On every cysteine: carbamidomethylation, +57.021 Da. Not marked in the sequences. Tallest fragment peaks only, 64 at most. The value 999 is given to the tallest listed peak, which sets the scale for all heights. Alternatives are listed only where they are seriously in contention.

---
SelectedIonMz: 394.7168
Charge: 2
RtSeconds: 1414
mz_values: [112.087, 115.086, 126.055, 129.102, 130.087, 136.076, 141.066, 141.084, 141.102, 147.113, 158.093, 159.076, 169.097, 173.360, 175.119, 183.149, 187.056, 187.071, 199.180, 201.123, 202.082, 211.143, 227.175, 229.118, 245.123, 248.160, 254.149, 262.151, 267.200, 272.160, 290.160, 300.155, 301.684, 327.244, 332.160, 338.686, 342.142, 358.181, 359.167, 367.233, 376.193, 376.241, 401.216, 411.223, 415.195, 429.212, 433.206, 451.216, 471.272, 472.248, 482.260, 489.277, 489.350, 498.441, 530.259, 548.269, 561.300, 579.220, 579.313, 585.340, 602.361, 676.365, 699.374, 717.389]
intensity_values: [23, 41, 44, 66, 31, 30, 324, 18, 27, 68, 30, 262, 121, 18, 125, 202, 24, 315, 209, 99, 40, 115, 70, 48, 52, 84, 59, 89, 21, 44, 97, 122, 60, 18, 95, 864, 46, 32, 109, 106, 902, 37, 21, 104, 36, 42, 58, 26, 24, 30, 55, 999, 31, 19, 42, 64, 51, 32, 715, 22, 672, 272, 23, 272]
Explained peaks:
175.119  y(1) +R
262.151  y(2) +S
376.193  y(3) +N
489.277  y(4) +I
602.361  y(5) +L
301.684  y(5)^2
717.389  y(6) +D
187.071  b(2) +AD
300.155  b(3) +L
158.093  y(1)-NH3
245.123  y(2)-NH3
358.181  y(3)-H2O
359.167  y(3)-NH3
472.248  y(4)-NH3
585.340  y(5)-NH3
699.374  y(6)-H2O
159.076  a(2)
272.160  a(3)
199.180  internal LI-CO
201.123  internal DL-CO
202.082  internal NS
227.175  internal LI
229.118  internal DL
112.087  imm(R-NH3)
Suggested sequence: ADLINSR (0.99)
Modifications: none; Chemical formula: C32H57N11O12; Calculated monoisotopic mass: 787.4188 Da; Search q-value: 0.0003; Measured neutral mass: 787.419 Da; Order not shown by the fragments: none
Looks chimeric with: IPPAYTK/2 at m/z 395.23, with y(1) 147.113, b(2) 211.143, y(2) 248.160, y(3) 411.223, y(4) 482.260, y(5) 579.313, y(6) 676.365

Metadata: The sample under study is from Marchantia polymorpha. Experimental condition: run type: fraction series; material: thallus with rhizoids; pooled conditions: Tak-1, Tak-2, Mpfer-1, Mpmri-1; extract: strong cation exchange fractionation; fraction: SCX fraction 5. The digestion used trypsin. The fragmentation method was HCD, and the measurements were made on Q Exactive Plus.